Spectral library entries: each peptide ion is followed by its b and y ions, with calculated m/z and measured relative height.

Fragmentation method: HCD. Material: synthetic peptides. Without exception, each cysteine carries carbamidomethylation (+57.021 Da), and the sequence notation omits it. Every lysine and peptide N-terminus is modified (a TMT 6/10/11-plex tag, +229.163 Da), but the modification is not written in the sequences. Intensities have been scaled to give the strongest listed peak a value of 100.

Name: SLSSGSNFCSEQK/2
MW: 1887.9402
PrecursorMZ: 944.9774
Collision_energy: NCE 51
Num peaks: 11
317.202 100 b1
376.276 19 y1
430.286 32 b2
504.334 7 y2
517.318 24 b3
604.350 10 b4
633.377 5 y3
661.372 13 b5
720.409 14 y4
748.404 8 b6
862.447 9 b7

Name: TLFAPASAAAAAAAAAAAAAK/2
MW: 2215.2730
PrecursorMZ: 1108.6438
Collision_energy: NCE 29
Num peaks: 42
331.218 10 b1
376.276 23 y1
444.302 24 b2
447.313 16 y2
518.350 17 y3
589.387 14 y4
591.370 45 b3
660.424 14 y5
662.407 100 b4
731.461 14 y6
759.460 3 b5
777.944 3 y17^2+
802.498 17 y7
813.462 2 y18^2+
830.497 9 b6
873.536 17 y8
917.529 13 b7
944.573 16 y9
988.567 12 b8
1015.610 16 y10
1059.604 15 b9
1086.647 21 y11
1130.641 16 b10
1157.684 15 y12
1201.678 14 b11
1228.721 15 y13
1272.715 13 b12
1299.758 11 y14
1343.752 11 b13
1386.790 10 y15
1414.789 10 b14
1457.827 4 y16
1485.826 8 b15
1554.880 80 y17
1556.863 8 b16
1625.917 18 y18
1627.901 5 b17
1698.938 6 b18
1769.975 6 b19
1772.986 10 y19
1841.012 3 b20
1886.070 5 y20

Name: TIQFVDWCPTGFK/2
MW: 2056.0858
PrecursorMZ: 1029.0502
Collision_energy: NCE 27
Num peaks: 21
331.218 30 b1
376.276 36 y1
444.302 36 b2
523.344 7 y2
572.361 38 b3
580.366 18 y3
719.429 28 b4
778.466 73 y5
818.497 41 b5
933.524 100 b6
938.497 35 y6
1119.604 21 b7
1124.576 84 y7
1239.603 37 y8
1279.634 37 b8
1338.671 19 y9
1477.735 8 b10
1485.740 15 y10
1613.798 13 y11
1681.825 10 b12
1726.882 10 y12

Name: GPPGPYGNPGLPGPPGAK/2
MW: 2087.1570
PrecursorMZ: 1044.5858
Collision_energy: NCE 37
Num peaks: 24
287.192 26 b1
376.276 24 y1
384.244 15 b2
447.313 6 y2
504.334 5 y3
538.319 18 b4
560.340 1 y10^2+
601.387 20 y4
698.440 57 y5
755.461 17 y6
798.435 8 b6
852.514 100 y7
852.967 2 y16^2+
855.456 7 b7
901.494 16 y17^2+
965.598 4 y8
969.499 39 b8
1022.620 3 y9
1066.552 2 b9
1119.672 18 y10
1123.573 14 b10
1236.657 18 b11
1290.737 1 y12
1390.732 2 b13

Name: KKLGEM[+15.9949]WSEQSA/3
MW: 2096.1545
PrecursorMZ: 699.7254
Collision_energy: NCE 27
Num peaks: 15
177.087 77 y2
294.218 7 b1^2+
305.146 23 y3
434.188 7 y4
472.847 7 b2^2+
521.220 7 y5
529.389 13 b3^2+
557.899 7 b4^2+
587.428 3 b1
622.421 33 b5^2+
695.938 33 b6^2+
788.978 30 b7^2+
832.494 37 b8^2+
897.015 100 b9^2+
961.045 53 b10^2+

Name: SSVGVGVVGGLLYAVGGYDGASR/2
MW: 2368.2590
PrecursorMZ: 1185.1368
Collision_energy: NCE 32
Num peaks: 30
175.119 12 y1
262.151 6 y2
317.202 16 b1
390.210 100 y4
404.234 20 b2
503.303 36 b3
505.237 5 y5
560.324 29 b4
659.393 38 b5
716.414 25 b6
725.321 5 y7
782.343 28 y8
815.482 42 b7
881.411 9 y9
914.551 31 b8
952.448 20 y10
971.572 10 b9
1028.594 8 b10
1115.512 14 y11
1141.678 15 b11
1228.596 8 y12
1254.762 13 b12
1398.701 6 y14
1417.825 7 b13
1455.723 21 y15
1488.862 3 b14
1554.791 10 y16
1587.931 6 b15
1710.881 11 y18
1866.971 4 y20

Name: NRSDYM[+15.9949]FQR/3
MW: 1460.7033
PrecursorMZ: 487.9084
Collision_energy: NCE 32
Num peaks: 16
175.119 20 y1
250.661 8 b2^2+
294.177 3 b3^2+
303.178 16 y2
344.213 3 b1
351.690 100 b4^2+
433.222 15 b5^2+
450.246 18 y3
506.740 12 b6^2+
580.274 7 b7^2+
587.346 1 b3
597.281 5 y4
644.303 8 b8^2+
702.373 2 b4
760.345 12 y5
865.437 1 b5

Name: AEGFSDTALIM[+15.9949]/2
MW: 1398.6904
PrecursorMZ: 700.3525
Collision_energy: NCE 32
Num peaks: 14
166.053 100 y1
279.137 82 y2
301.207 5 b1
392.221 8 y3
430.250 8 b2
463.258 1 y4
487.271 5 b3
634.340 21 b4
721.372 9 b5
836.399 29 b6
937.446 24 b7
1008.484 80 b8
1121.568 59 b9
1234.652 8 b10